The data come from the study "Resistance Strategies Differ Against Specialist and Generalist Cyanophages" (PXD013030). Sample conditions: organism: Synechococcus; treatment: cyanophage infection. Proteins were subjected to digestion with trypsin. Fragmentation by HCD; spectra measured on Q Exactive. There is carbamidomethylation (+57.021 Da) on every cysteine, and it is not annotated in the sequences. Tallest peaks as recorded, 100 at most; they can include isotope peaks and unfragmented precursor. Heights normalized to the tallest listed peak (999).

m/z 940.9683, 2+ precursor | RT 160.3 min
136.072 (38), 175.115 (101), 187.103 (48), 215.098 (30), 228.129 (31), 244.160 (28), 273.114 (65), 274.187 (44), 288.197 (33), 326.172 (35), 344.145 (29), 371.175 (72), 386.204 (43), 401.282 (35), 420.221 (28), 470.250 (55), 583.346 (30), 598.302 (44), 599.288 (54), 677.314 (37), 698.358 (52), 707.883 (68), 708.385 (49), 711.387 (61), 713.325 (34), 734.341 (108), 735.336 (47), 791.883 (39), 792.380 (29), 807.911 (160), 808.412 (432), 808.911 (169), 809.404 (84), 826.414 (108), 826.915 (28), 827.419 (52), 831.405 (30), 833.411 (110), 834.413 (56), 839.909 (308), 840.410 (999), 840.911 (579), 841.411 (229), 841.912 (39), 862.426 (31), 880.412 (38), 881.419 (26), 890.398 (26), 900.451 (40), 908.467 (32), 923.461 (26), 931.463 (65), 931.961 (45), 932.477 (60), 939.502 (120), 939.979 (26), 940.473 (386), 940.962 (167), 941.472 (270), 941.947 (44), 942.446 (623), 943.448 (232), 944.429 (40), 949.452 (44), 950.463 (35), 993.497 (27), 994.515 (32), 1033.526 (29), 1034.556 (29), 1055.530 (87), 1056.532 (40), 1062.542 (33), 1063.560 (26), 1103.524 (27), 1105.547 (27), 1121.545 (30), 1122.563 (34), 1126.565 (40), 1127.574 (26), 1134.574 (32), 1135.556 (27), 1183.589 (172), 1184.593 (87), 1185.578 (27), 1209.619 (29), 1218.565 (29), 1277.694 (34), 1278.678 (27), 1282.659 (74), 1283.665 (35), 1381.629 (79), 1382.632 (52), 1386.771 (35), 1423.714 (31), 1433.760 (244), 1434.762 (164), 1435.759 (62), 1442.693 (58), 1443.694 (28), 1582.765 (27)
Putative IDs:
- IDPLCVGALPPACEGGVR, very likely, 90%
Formula: C80H133N23O25S2
Theoretical neutral mass: 1879.9284 Da
Precursor mass error: -3.4 ppm
Cleavages seen: 8 of 17
Neutral mass: 1879.922 Da
Order not fixed by the main ion series: I1-P3, L9-A12, C13-G16, V17-R18
Fragment ions: 274.187 [y2] | 326.172 [b3] | 371.175 [internal PLC] | 598.302 [internal PLCVGA] | 599.288 [b5] | 677.314 [y6] | 698.358 [b6] | 808.412 [b8-H2O] | 826.414 [b8] | 827.419 [b8 isotope] | 1055.530 [y10] | 1056.532 [y10 isotope] | 1126.565 [y11] | 1127.574 [y11 isotope] | 1183.589 [y12] | 1184.593 [y12 isotope] | 1282.659 [y13] | 1283.665 [y13 isotope] | 1442.693 [y14] | 1443.694 [y14 isotope]